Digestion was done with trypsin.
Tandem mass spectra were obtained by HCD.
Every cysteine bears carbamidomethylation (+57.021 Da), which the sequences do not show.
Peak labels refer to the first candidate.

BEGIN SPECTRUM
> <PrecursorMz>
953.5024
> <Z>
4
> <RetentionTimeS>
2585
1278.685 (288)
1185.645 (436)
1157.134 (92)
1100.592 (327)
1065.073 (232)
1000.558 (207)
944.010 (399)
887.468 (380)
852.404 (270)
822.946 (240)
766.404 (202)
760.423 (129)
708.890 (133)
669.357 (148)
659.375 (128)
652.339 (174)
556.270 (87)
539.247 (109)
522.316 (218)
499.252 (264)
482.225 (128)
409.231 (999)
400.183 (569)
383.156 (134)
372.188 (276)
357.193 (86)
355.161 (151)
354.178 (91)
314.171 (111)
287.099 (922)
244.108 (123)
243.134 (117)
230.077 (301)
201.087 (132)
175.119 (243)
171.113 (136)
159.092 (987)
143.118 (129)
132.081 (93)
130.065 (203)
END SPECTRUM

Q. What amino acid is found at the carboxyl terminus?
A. R (arginine).

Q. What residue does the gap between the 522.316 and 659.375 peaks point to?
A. Gap of 137.059 observed, consistent with residue mass 137.059 for histidine (H).

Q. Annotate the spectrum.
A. 175.119 [y1 +R] | 409.231 [y3 +PH] | 522.316 [y4 +L] | 659.375 [y5 +H] | 760.423 [y6 +T] | 708.890 [y12(2+)] | 766.404 [y13(2+) +D] | 822.946 [y14(2+) +L] | 887.468 [y15(2+) +E] | 944.010 [y16(2+) +L] | 1000.558 [y17(2+) +L] | 1065.073 [y18(2+) +E] | 1100.592 [y19(2+) +A] | 1157.134 [y20(2+) +L] | 1185.645 [y21(2+) +G] | 1278.685 [y22(2+) +W] | 230.077 [b2 +DN] | 287.099 [b3 +G] | 400.183 [b4 +L] | 499.252 [b5 +V] | 556.270 [b6 +G] | 669.357 [b7 +I] | 383.156 [b4-NH3] | 482.225 [b5-NH3] | 539.247 [b6-NH3] | 372.188 [a4] | 143.118 [int. GL-CO] | 171.113 [int. GL] | 201.087 [int. AE] | 243.134 [int. IE] | 244.108 [int. WG] | 314.171 [int. LAE] | 357.193 [int. LWG] | 159.092 [imm W]

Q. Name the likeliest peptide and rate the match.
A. DNGLVGIEEQSLWGLAELLELDLTSNQLTHLPHR
Posterior probability: 99%
Other contenders: n/a

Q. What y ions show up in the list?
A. y1, y3, y4, y5, y6, y12, y13, y14, y15, y16, y17, y18, y19, y20, y21 and y22.

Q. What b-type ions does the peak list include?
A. b2, b3, b4, b5, b6 and b7.